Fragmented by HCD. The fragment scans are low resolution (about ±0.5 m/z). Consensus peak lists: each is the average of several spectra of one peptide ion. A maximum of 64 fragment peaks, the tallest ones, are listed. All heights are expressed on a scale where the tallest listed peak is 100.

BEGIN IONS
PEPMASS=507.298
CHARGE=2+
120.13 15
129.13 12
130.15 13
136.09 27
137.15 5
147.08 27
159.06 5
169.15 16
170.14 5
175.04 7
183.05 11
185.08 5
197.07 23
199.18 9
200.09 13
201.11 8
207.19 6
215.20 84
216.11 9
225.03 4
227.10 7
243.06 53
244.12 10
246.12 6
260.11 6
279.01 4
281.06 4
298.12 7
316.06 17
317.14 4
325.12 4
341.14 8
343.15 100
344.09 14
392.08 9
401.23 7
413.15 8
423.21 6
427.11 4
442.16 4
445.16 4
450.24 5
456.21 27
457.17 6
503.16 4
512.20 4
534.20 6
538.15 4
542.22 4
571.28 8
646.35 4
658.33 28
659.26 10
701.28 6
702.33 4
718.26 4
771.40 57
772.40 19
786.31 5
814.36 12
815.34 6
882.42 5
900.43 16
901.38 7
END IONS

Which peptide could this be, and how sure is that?
1) LELSDIPVK | firm, 99%

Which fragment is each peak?
ion	m/z
y1-H2O	129.13
y1	147.08
a2	215.20
b2-H2O	225.03
b2	243.06
y2	246.12
y3-H2O	325.12
y3	343.15
y4	456.21
y4 isotope	457.17
y5	571.28
y6	658.33
y6 isotope	659.26
y7	771.40
y7 isotope	772.40
y8-H2O	882.42
y8	900.43
y8 isotope	901.38

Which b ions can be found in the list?
b2.

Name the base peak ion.
That's y3 at m/z 343.15, in other words the last 3 residues (PVK), charge 1+.

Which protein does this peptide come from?
Bifunctional aspartokinase/homoserine dehydrogenase 2, chloroplastic (AKHSDH2, P49080), residues 789 to 797.

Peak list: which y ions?
y1, y2, y3, y4, y5, y6, y7 and y8.